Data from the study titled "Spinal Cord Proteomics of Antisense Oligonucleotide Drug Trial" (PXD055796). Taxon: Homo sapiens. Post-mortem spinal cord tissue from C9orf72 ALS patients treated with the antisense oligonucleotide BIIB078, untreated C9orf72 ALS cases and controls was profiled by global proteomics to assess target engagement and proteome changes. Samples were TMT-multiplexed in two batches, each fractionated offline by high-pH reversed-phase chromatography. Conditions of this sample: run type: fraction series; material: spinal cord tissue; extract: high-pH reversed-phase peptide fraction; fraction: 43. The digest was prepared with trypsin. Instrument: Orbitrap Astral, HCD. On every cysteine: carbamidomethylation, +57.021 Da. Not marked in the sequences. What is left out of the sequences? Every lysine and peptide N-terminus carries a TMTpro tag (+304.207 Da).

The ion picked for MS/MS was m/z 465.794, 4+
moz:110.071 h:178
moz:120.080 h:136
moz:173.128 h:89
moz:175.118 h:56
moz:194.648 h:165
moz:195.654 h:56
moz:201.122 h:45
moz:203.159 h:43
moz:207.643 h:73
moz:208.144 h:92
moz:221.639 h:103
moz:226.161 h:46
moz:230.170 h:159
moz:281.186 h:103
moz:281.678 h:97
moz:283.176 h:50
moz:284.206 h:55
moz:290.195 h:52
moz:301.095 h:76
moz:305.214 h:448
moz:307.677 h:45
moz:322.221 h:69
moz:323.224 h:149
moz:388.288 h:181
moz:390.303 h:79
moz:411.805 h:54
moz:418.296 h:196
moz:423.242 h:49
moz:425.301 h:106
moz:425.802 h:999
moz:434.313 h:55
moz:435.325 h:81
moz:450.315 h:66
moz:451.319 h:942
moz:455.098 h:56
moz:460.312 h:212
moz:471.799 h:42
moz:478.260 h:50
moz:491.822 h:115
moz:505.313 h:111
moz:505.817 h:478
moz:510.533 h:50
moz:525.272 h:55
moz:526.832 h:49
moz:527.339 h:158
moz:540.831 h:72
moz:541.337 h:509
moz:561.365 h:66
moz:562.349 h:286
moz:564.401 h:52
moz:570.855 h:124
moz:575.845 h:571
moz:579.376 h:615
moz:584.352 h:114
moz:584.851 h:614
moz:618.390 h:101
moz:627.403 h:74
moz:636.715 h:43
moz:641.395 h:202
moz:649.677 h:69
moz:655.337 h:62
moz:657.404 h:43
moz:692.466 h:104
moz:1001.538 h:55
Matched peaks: y1 = 451.32; y1²⁺ = 226.16; y2 = 579.38; y2²⁺ = 290.20; y3 = 692.47; b1 = 418.30; b2²⁺ = 425.80; b3²⁺ = 505.82; b4²⁺ = 541.34; b5²⁺ = 584.85; b6²⁺ = 641.40; y2-H2O = 561.37; y2-NH3 = 562.35; y2-NH3²⁺ = 281.68; b5-H2O²⁺ = 575.85; a1 = 390.30; int. SL-CO = 173.13; int. SL = 201.12; tag ion = 305.21
Ranked matches:
  LKCASLQK - 99%
Elemental formula: C64[13C]21H149N15[15N]6O21S | Cleavages seen: 7 of 7 | Source protein: Albumin (ALB, P02768) | Residues: 222-229 | Protein's organism: Homo sapiens